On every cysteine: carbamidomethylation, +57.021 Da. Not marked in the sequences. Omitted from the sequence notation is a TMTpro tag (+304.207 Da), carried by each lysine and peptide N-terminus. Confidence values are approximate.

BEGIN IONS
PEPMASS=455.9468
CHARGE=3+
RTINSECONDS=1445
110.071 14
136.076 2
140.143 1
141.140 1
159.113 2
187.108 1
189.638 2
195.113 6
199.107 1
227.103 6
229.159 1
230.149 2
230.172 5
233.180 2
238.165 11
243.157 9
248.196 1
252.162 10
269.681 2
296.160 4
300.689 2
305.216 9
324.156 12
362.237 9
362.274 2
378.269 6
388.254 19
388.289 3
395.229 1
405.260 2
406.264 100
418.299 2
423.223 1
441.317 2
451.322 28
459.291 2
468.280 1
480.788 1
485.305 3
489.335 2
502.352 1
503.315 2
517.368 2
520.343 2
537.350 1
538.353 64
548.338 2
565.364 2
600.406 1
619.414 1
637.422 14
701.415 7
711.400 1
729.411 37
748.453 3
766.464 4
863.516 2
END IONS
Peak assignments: y1 = 451.322 | y2 = 538.353 | y2++ = 269.681 | y3 = 637.422 | y4 = 766.464 | y5 = 863.516 | y6++ = 480.788 | b1 = 406.264 | b2 = 503.315 | b4 = 729.411 | y2-H2O = 520.343 | y3-H2O = 619.414 | y4-H2O = 748.453 | b2-H2O = 485.305 | b4-H2O = 711.400 | a1 = 378.269 | a4 = 701.415 | VS-CO internal = 159.113 | VS internal = 187.108 | PP internal = 195.113 | PE-CO internal = 199.107 | PE internal = 227.103 | PPE internal = 324.156 | PPEV internal = 423.223 | intact tag = 305.216
Matches:
- TPPEVSK 0.99
Mods: only the fixed ones | Chemical formula: C49[13C]14H106N10[15N]4O18 | Calculated mass: 1364.8161 Da | Precursor error: +1.8 ppm | Intensity explained: 72% | Backbone bonds with an ion: 6 of 6 | From protein: Splicing factor 3B subunit 3 (SF3B3, Q15393) | Measured neutral mass: 1364.819 Da

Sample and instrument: This sample is of Homo sapiens origin. Conditions of this sample: material: cells. Proteolysis: trypsin. Fragmentation: HCD.